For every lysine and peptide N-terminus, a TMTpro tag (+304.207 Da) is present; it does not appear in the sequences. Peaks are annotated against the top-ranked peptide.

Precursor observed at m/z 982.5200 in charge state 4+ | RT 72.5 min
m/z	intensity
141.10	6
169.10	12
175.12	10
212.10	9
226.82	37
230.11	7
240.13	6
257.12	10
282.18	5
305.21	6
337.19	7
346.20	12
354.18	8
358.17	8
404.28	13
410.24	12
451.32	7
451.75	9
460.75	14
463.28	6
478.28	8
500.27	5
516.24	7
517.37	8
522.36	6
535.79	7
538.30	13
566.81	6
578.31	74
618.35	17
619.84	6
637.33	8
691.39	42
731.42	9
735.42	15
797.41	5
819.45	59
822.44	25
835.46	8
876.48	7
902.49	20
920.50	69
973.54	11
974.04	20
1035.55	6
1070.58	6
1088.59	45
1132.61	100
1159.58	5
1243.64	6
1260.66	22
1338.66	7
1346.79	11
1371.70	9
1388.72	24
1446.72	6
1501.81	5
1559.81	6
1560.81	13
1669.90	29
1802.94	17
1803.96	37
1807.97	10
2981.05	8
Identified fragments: 175.12 is y1, 478.28 is y3, 735.42 is y6, 822.44 is y7, 1035.55 is y9, 1132.61 is y10, 566.81 is y10^2, 1260.66 is y11, 1388.72 is y12, 1501.81 is y13, 1669.90 is y15, 835.46 is y15^2, 1243.64 is y23^2, 1371.70 is y26^2, 463.28 is b2, 578.31 is b3, 691.39 is b4, 819.45 is b5, 920.50 is b6, 1088.59 is b8, 902.49 is b6-H2O, 1070.58 is b8-H2O, 141.10 is int. PA-CO, 169.10 is int. PA, 212.10 is int. PN, 230.11 is int. QT, 240.13 is int. APA, 257.12 is int. QQ, 282.18 is int. PAI, 337.19 is int. PAPA, 354.18 is int. QQP, 358.17 is int. TQQ, 410.24 is int. QPAI, 538.30 is int. PAIQQ, 305.21 is whole tag
Assignment: SADIQTPAPAANTSISATQQPAIQQPNVSGTVW[Trp->Kynurenin]IR 0.85
Modified residues: oxidation to kynurenine on W33
Theoretical neutral mass: 3926.0458 Da
Share of listed intensity explained: 68%
Cleavages seen: 18 of 34
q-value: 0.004

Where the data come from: Peptides were produced with trypsin as the protease. The instrument in this experiment was Orbitrap Fusion Lumos.